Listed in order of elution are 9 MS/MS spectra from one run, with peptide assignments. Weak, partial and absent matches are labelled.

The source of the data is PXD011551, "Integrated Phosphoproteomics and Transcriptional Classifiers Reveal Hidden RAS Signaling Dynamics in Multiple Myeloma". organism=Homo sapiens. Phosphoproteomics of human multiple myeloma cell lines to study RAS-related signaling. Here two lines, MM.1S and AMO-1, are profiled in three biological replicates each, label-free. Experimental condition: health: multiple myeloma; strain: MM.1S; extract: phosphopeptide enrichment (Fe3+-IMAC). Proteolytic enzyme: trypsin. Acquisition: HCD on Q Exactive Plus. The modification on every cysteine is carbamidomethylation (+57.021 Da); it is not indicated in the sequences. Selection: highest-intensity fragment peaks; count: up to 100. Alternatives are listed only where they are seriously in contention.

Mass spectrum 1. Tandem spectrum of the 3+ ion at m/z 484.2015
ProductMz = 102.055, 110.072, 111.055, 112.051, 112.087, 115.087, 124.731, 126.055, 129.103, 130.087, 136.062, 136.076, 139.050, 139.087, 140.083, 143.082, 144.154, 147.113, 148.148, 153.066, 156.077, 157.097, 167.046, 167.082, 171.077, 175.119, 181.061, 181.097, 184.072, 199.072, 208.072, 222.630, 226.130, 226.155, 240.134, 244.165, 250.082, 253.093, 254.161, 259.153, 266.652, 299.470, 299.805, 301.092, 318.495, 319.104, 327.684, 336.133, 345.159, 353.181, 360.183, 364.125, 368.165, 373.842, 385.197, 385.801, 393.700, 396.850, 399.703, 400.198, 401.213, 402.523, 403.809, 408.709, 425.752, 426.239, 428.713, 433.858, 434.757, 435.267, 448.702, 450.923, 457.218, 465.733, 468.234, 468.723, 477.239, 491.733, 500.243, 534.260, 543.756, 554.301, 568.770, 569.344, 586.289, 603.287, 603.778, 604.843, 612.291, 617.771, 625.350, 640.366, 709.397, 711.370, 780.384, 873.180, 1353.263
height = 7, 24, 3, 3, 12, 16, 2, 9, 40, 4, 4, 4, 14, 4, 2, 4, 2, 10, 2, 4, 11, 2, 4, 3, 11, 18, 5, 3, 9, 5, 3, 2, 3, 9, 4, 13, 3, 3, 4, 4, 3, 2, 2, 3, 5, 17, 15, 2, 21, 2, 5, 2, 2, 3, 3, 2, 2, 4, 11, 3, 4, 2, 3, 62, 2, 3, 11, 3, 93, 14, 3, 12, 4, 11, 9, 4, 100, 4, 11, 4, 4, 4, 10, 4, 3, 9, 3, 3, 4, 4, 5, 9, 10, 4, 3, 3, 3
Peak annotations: 156.077 -> y1, 327.684 -> y4(2+), 385.197 -> y5(2+), 428.713 -> y6(2+), 477.239 -> y7(2+), 534.260 -> y8(2+), 468.234 -> y7-H2O(2+), 468.723 -> y7-NH3(2+), 568.770 -> y9-H3PO4(2+), 612.291 -> y10-H3PO4(2+), 199.072 -> b2-H2O, 102.055 -> a1, 110.072 -> immonium H, 112.087 -> immonium R-NH3
Plausible peptides: {"ESS[Phospho]NPSDRWRH": 0.95, "ES[Phospho]SNPSDRWRH": 0.05}
The doubt is over which residue is modified.
Mods: phosphorylation on S3
Neutral mass: 1449.583 Da

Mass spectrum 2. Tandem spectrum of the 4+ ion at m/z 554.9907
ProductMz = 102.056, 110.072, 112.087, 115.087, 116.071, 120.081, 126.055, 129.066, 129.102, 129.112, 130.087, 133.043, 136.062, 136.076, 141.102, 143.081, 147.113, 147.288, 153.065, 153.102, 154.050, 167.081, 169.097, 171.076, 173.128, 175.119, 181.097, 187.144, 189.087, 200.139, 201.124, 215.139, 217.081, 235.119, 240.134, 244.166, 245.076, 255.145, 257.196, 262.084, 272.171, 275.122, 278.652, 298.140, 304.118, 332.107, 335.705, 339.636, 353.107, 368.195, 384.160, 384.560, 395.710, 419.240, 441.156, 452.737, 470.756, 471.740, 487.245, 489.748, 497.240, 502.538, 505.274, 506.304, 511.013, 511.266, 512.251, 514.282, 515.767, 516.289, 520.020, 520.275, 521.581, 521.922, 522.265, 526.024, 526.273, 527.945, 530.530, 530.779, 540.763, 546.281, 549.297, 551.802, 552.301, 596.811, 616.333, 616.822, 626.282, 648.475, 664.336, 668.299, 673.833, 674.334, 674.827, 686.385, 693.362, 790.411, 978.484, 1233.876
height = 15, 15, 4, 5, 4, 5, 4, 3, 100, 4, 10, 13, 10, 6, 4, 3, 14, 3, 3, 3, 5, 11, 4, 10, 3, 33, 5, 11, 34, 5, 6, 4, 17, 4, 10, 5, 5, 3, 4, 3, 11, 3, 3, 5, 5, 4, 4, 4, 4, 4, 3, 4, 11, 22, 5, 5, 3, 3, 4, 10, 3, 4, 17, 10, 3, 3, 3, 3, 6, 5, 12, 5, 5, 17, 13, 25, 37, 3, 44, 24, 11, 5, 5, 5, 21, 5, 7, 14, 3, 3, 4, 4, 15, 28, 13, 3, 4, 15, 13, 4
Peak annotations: 175.119 -> y1, 419.240 -> y3, 278.652 -> y4(2+), 693.362 -> y5, 790.411 -> y6, 395.710 -> y6(2+), 978.484 -> y8, 489.748 -> y8(2+), 546.281 -> y9(2+), 596.811 -> y10(2+), 441.156 -> b4-H3PO4, 353.107 -> b6-H2O(2+), 384.160 -> b8-H3PO4(2+), 110.072 -> immonium H, 112.087 -> immonium R-NH3, 120.081 -> immonium F, 129.112 -> immonium R, 133.043 -> immonium C(cam)
Plausible peptides: {"S[Phospho]HSM[Oxidation]PSAACTISTPHHPFR": 0.70, "SHS[Phospho]M[Oxidation]PSAACTISTPHHPFR": 0.20, "SHSM[Oxidation]PS[Phospho]AACTISTPHHPFR": 0.05}
The doubt is over which residue is modified.
Neutral mass: 2215.934 Da

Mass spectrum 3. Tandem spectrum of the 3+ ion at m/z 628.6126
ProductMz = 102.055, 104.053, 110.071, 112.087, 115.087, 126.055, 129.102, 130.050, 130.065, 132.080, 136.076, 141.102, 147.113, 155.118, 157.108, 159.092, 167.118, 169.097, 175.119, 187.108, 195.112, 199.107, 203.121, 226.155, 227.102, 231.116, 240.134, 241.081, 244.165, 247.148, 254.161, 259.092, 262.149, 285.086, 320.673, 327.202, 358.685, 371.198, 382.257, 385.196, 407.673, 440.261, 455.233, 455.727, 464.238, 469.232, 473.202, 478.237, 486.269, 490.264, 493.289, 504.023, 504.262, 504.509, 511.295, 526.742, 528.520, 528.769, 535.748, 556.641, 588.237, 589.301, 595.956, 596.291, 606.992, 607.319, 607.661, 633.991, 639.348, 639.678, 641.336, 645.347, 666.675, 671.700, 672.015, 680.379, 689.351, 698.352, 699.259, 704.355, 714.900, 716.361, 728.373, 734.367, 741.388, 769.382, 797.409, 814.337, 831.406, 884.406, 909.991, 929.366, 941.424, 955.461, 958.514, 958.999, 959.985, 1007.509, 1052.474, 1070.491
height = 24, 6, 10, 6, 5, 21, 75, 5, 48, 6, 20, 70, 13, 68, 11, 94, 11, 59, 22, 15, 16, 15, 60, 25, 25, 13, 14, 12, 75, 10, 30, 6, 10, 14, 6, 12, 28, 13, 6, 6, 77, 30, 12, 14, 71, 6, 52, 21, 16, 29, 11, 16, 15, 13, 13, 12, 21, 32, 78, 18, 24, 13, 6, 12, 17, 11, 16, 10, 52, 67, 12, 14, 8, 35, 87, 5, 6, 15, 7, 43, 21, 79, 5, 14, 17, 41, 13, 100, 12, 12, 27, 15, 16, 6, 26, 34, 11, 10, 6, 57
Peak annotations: 147.113 -> y1, 244.165 -> y2, 588.237 -> y4, 814.337 -> y6, 407.673 -> y6(2+), 929.366 -> y7, 254.161 -> b2, 382.257 -> b3, 511.295 -> b4, 320.673 -> b5(2+), 769.382 -> b6, 385.196 -> b6(2+), 955.461 -> b7, 478.237 -> b7(2+), 1070.491 -> b8, 535.748 -> b8(2+), 129.102 -> y1-H2O, 226.155 -> y2-H2O, 327.202 -> y3-H3PO4, 490.264 -> y4-H3PO4, 716.361 -> y6-H3PO4, 358.685 -> y6-H3PO4(2+), 493.289 -> b4-H2O, 247.148 -> b4-H2O(2+), 469.232 -> b7-H2O(2+), 1052.474 -> b8-H2O, 526.742 -> b8-H2O(2+), 741.388 -> a6, 595.956 -> p-H3PO4(3+), 102.055 -> immonium E, 112.087 -> immonium R-NH3, 136.076 -> immonium Y, 159.092 -> immonium W, 596.291 -> p-H3PO4(3+) iso1
Plausible peptides: {"RPKEEEWDPEYT[Phospho]PK": 0.99}
Mods: phosphorylation on T12
Neutral mass: 1882.816 Da

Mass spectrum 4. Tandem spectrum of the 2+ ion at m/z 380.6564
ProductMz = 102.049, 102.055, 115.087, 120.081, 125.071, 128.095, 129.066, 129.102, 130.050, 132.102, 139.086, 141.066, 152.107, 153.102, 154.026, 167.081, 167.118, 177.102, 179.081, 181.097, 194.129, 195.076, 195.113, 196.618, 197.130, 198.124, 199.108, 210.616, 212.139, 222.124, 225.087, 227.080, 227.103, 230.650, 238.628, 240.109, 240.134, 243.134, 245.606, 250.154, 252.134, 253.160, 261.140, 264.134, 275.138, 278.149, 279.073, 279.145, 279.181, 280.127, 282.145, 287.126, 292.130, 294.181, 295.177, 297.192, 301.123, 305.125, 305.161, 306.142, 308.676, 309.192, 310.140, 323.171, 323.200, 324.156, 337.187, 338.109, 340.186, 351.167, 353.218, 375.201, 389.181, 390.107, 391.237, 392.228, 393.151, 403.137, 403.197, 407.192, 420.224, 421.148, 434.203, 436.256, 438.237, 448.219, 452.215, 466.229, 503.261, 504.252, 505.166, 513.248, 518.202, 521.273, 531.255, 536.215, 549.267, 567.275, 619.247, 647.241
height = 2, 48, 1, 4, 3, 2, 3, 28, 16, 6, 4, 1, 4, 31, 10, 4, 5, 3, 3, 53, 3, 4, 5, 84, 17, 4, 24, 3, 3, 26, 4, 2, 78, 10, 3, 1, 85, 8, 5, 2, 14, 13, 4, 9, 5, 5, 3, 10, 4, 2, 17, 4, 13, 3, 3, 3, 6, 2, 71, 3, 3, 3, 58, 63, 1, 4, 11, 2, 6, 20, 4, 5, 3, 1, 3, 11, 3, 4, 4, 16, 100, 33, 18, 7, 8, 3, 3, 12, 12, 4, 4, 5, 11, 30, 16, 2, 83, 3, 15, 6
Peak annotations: no ion series assigned
Plausible peptides: unknown
Neutral mass: 759.298 Da

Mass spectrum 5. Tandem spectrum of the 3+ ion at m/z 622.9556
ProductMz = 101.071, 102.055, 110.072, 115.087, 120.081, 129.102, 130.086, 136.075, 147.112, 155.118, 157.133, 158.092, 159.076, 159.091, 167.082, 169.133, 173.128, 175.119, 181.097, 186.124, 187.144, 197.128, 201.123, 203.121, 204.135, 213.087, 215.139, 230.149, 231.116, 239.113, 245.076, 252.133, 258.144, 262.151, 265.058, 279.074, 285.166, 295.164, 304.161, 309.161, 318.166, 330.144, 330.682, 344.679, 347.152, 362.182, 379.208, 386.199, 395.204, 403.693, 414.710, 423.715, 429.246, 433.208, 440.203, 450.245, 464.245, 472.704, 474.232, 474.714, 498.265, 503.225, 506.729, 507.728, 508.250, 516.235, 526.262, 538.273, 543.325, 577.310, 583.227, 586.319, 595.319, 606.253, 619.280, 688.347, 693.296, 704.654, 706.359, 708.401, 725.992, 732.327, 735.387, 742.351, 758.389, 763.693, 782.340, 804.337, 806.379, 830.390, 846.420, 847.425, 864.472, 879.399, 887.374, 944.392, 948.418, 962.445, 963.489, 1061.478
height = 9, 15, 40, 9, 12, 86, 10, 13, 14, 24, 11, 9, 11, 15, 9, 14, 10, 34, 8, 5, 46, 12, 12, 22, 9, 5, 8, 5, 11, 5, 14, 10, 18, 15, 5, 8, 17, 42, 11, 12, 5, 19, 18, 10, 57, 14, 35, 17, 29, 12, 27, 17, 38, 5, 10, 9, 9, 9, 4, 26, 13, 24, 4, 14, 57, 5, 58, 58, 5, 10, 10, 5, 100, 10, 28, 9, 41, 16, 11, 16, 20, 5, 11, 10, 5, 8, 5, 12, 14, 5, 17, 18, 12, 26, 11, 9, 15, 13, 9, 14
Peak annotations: 147.112 -> y1, 204.135 -> y2, 429.246 -> y4, 693.296 -> y6, 347.152 -> y6(2+), 806.379 -> y7, 403.693 -> y7(2+), 285.166 -> b3, 804.337 -> b8, 1061.478 -> b11, 129.102 -> y1-H2O, 130.086 -> y1-NH3, 186.124 -> y2-H2O, 498.265 -> y5-H3PO4, 595.319 -> y6-H3PO4, 708.401 -> y7-H3PO4, 538.273 -> b6-H3PO4, 318.166 -> b7-H3PO4(2+), 706.359 -> b8-H3PO4, 887.374 -> b9-H2O, 944.392 -> b10-H2O, 472.704 -> b10-H2O(2+), 963.489 -> b11-H3PO4, 258.144 -> int TGV, 101.071 -> immonium Q
Plausible peptides: {"RGAPSS[Phospho]PATGVLPS[Phospho]PQGK": 0.75, "RGAPS[Phospho]SPATGVLPS[Phospho]PQGK": 0.20}
The doubt is over which residue is modified.
Neutral mass: 1865.845 Da

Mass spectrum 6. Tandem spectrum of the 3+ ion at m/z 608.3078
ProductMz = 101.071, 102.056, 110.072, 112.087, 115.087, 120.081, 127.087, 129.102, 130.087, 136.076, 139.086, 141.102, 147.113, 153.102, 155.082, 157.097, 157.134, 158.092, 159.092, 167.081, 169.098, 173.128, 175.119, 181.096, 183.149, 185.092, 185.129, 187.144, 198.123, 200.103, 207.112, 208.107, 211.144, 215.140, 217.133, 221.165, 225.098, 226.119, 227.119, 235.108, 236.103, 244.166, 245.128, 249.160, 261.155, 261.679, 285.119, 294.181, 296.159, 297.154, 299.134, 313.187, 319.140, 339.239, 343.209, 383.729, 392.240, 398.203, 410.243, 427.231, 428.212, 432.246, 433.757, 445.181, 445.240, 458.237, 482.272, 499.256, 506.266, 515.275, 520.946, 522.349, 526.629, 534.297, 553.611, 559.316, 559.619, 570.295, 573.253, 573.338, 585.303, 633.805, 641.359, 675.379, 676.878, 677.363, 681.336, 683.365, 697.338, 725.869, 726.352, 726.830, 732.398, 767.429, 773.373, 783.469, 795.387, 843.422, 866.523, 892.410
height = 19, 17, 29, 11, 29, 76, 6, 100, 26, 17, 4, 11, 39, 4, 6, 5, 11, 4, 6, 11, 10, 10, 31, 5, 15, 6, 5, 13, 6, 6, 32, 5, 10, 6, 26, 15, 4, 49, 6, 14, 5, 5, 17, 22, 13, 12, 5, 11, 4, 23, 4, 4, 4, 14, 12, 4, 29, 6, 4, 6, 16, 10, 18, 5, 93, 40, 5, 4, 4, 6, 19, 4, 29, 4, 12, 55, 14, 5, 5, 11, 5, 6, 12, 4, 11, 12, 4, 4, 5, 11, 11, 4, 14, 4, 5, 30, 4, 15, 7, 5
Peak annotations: 147.113 -> y1, 261.155 -> y2, 445.240 -> y4, 573.338 -> y5, 783.469 -> y7, 392.240 -> y7(2+), 633.805 -> y11(2+), 725.869 -> y13(2+), 245.128 -> b2, 129.102 -> y1-H2O, 130.087 -> y1-NH3, 427.231 -> y4-H2O, 428.212 -> y4-NH3, 383.729 -> y7-NH3(2+), 433.757 -> y8-H3PO4(2+), 534.297 -> y10-H3PO4(2+), 641.359 -> y12-H3PO4(2+), 676.878 -> y13-H3PO4(2+), 227.119 -> b2-H2O, 773.373 -> b14-NH3(2+), 217.133 -> a2, 297.154 -> int PQA, 299.134 -> int PSN, 313.187 -> int QAL, 339.239 -> int PLK, 101.071 -> immonium Q, 120.081 -> immonium F
Plausible peptides: {"FPQALTSNT[Phospho]PLKPSNK": 0.90, "FPQALTS[Phospho]NTPLKPSNK": 0.05}
The doubt is over which residue is modified.
Mods: phosphorylation on T9
Neutral mass: 1821.902 Da

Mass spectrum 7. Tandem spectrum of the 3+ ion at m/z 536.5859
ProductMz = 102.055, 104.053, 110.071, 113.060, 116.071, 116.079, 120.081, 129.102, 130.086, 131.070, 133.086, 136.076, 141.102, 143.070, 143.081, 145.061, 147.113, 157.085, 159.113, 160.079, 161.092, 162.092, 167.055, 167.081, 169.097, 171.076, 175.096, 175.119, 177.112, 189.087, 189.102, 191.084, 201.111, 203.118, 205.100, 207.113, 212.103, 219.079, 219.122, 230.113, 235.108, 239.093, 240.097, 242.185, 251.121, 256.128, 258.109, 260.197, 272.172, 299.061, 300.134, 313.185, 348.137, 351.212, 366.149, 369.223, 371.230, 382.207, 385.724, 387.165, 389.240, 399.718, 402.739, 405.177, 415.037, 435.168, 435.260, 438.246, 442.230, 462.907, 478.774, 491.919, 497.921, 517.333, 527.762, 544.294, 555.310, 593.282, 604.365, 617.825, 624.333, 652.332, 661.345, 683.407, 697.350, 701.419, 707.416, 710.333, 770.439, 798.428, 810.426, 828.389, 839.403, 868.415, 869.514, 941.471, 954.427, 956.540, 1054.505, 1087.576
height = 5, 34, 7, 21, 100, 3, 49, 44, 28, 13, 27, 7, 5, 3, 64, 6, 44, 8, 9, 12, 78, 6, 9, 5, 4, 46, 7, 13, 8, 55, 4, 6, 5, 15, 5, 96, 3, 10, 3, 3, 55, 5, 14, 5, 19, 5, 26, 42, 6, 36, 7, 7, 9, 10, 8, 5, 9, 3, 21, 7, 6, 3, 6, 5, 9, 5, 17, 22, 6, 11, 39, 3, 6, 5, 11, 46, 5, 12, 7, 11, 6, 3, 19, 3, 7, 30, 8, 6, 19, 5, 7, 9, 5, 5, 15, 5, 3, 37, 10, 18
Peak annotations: 147.113 -> y1, 260.197 -> y2, 389.240 -> y3, 517.333 -> y4, 604.365 -> y5, 701.419 -> y6, 351.212 -> y6(2+), 868.415 -> y7, 527.762 -> y9(2+), 593.282 -> y10(2+), 710.333 -> y12(2+), 189.087 -> b2, 129.102 -> y1-H2O, 130.086 -> y1-NH3, 242.185 -> y2-H2O, 371.230 -> y3-H2O, 683.407 -> y6-H2O, 770.439 -> y7-H3PO4, 385.724 -> y7-H3PO4(2+), 869.514 -> y8-H3PO4, 435.260 -> y8-H3PO4(2+), 956.540 -> y9-H3PO4, 478.774 -> y9-H3PO4(2+), 1087.576 -> y10-H3PO4, 544.294 -> y10-H3PO4(2+), 617.825 -> y11-H3PO4(2+), 661.345 -> y12-H3PO4(2+), 171.076 -> b2-H2O, 258.109 -> b3-H2O, 405.177 -> b4-H2O, 161.092 -> a2, 191.084 -> int MS-CO, 207.113 -> int SF-CO, 219.079 -> int MS, 235.108 -> int SF, 313.185 -> int PSK, 348.137 -> int SFM-H2O, 366.149 -> int SFM, 442.230 -> int PSKE, 555.310 -> int PSKEI, 102.055 -> immonium E, 104.053 -> immonium M, 120.081 -> immonium F
Plausible peptides: {"STSFMSVS[Phospho]PSKEIK": 0.99}
Mods: phosphorylation on S8
Neutral mass: 1606.736 Da

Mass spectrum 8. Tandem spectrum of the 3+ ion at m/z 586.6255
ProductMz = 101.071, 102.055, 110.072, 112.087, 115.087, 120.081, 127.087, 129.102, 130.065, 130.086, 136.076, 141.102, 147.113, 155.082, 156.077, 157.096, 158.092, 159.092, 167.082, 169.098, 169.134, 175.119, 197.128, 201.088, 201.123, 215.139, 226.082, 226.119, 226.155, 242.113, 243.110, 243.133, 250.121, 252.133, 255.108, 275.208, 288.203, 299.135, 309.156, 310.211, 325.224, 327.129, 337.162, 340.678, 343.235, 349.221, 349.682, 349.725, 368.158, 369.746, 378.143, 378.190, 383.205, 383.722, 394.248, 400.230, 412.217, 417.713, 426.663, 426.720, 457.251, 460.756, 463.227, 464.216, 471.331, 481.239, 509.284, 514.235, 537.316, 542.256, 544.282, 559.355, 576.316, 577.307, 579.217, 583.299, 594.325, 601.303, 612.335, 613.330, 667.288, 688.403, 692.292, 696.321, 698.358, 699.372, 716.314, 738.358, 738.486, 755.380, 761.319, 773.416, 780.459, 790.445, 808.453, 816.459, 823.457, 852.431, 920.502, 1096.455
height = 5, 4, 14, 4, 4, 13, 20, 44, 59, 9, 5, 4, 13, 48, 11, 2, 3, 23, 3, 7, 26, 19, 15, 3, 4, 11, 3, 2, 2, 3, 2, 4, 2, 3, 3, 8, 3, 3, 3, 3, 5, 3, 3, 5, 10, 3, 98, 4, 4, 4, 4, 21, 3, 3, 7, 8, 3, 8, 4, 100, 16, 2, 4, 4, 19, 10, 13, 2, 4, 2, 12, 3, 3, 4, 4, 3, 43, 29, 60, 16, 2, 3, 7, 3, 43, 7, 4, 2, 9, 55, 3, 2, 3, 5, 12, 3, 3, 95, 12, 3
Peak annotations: 175.119 -> y1, 400.230 -> y3, 457.251 -> y4, 544.282 -> y5, 601.303 -> y6, 698.358 -> y7, 349.682 -> y7(2+), 755.380 -> y8, 378.190 -> y8(2+), 852.431 -> y9, 426.720 -> y9(2+), 201.123 -> b2, 158.092 -> y1-NH3, 383.205 -> y3-NH3, 583.299 -> y6-H2O, 340.678 -> y7-H2O(2+), 738.358 -> y8-NH3, 417.713 -> y9-H2O(2+), 412.217 -> b4-H2O, 579.217 -> b5-H2O, 612.335 -> b6-H3PO4, 808.453 -> b8-H3PO4, 127.087 -> int PG-CO, 155.082 -> int PG, 169.134 -> int PV-CO, 197.128 -> int PV, 226.119 -> int PQ, 242.113 -> int PGS, 252.133 -> int PGP, 299.135 -> int GPGS, 309.156 -> int PGPG, 310.211 -> int LPV, 378.143 -> int S[Phospho]LP, 101.071 -> immonium Q, 112.087 -> immonium R-NH3
Plausible peptides: {"ISQTS[Phospho]LPVPGPGSGPQR": 0.60, "ISQT[Phospho]SLPVPGPGSGPQR": 0.35}
The doubt is over which residue is modified.
Neutral mass: 1756.855 Da

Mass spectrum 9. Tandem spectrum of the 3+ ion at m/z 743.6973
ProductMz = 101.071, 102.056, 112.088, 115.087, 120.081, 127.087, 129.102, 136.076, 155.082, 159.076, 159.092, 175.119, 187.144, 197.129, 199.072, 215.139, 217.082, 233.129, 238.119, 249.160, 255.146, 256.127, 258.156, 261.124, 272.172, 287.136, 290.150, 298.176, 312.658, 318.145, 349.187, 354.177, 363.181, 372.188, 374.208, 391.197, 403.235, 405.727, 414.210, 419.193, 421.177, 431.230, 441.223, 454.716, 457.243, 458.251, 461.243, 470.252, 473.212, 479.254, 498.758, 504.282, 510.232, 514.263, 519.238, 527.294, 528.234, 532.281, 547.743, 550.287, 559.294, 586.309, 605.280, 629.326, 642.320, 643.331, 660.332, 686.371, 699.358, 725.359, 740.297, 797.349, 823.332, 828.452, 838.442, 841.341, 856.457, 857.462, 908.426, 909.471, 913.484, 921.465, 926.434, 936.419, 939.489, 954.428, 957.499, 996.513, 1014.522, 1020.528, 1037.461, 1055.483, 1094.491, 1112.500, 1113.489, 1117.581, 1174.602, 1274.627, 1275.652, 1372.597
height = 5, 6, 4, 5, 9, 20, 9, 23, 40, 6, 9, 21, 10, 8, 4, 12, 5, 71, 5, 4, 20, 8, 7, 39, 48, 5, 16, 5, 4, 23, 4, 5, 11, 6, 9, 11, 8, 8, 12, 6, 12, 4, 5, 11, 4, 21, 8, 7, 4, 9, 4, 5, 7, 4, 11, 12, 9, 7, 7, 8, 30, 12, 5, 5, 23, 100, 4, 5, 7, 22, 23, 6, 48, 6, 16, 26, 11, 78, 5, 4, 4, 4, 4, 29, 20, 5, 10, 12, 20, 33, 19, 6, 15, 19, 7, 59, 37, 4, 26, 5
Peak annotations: 175.119 -> y1, 272.172 -> y2, 458.251 -> y3, 586.309 -> y4, 643.331 -> y5, 857.462 -> y7, 1020.528 -> y8, 1117.581 -> y9, 559.294 -> y9(2+), 1174.602 -> y10, 1275.652 -> y11, 258.156 -> b2, 740.297 -> b6, 841.341 -> b7, 421.177 -> b7(2+), 954.428 -> b8, 1055.483 -> b9, 1112.500 -> b10, 605.280 -> b11(2+), 255.146 -> y2-NH3, 441.223 -> y3-NH3, 550.287 -> y9-H2O(2+), 629.326 -> y11-H2O(2+), 414.210 -> b4-H3PO4, 527.294 -> b5-H3PO4, 642.320 -> b6-H3PO4, 823.332 -> b7-H2O, 372.188 -> b7-H3PO4(2+), 856.457 -> b8-H3PO4, 936.419 -> b8-H2O, 957.499 -> b9-H3PO4, 1037.461 -> b9-H2O, 479.254 -> b9-H3PO4(2+), 519.238 -> b9-H2O(2+), 1014.522 -> b10-H3PO4, 1094.491 -> b10-H2O, 547.743 -> b10-H2O(2+), 1274.627 -> b12-H3PO4, 926.434 -> a8, 127.087 -> int GP-CO, 155.082 -> int GP, 159.076 -> int TG, 187.144 -> int TI-CO, 197.129 -> int TI-H2O, 199.072 -> int DT-H2O, 215.139 -> int TI, 217.082 -> int DT, 233.129 -> int PY-CO, 238.119 -> int TGP-H2O, 256.127 -> int TGP, 261.124 -> int PY, 287.136 -> int TGQ, 318.145 -> int GPY, 374.208 -> int PYL, 419.193 -> int TGPY, 431.230 -> int GPYL, 473.212 -> int TGQW, 660.332 -> int PYLTGQ, 101.071 -> immonium Q, 112.088 -> immonium R-NH3, 136.076 -> immonium Y, 159.092 -> immonium W
Plausible peptides: {"RTSS[Phospho]LDTITGPYLTGQWPR": 0.50, "RTS[Phospho]SLDTITGPYLTGQWPR": 0.45}
The doubt is over which residue is modified.
Neutral mass: 2228.070 Da